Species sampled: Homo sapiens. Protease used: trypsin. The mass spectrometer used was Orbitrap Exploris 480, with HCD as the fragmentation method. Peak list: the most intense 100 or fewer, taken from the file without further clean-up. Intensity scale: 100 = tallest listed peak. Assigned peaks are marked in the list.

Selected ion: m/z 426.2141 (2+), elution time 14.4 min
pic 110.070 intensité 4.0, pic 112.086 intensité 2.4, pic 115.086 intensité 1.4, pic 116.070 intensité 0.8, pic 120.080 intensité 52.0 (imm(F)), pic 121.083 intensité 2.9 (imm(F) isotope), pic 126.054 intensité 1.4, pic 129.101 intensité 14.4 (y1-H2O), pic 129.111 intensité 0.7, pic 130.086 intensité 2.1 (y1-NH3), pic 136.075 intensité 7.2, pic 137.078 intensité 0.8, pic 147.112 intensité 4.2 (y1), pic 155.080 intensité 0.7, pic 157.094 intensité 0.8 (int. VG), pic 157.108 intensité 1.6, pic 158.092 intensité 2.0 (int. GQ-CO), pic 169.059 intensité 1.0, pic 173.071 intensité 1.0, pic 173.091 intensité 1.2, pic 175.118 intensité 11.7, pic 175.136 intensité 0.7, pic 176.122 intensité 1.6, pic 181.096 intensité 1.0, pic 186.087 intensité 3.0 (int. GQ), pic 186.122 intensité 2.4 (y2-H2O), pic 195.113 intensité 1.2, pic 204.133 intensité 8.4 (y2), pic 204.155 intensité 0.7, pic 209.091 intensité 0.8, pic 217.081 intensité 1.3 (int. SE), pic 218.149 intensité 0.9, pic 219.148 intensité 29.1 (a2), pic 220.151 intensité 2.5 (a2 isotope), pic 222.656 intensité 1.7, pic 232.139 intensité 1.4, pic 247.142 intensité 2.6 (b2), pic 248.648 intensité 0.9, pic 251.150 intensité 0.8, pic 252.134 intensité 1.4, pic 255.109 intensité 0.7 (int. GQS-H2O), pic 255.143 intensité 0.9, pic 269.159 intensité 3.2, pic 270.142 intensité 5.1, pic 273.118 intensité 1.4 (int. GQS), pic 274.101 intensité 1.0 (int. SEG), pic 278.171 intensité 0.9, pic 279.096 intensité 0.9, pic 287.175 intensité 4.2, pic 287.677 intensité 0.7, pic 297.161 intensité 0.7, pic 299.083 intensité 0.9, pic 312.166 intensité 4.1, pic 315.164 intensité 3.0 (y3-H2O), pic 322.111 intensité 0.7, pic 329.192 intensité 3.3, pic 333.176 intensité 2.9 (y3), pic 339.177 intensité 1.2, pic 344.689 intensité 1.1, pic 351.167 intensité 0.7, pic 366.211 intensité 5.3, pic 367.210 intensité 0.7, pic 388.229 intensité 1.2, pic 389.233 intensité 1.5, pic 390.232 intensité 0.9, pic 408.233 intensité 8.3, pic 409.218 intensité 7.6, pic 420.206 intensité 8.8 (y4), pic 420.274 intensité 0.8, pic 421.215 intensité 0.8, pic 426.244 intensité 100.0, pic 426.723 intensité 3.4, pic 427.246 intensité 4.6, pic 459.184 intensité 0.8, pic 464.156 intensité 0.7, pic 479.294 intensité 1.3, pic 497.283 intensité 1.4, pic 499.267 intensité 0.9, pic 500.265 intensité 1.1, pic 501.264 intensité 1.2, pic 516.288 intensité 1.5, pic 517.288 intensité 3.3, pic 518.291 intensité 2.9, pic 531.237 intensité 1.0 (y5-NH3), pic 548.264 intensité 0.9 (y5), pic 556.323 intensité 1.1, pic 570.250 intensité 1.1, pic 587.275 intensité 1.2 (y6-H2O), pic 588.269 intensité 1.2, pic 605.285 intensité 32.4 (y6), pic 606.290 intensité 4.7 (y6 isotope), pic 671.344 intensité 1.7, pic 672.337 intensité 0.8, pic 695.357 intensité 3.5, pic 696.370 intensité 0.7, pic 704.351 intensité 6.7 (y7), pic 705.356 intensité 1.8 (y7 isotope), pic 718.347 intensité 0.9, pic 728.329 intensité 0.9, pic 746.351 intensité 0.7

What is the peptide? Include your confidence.
FVGQSEGK
Est. probability: 0.99
Alternative assignments: -

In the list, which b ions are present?
b2.

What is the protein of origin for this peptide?
SAFB-like transcription modulator (SLTM, Q9NWH9), residues 796 to 803.

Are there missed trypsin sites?
Count: 0.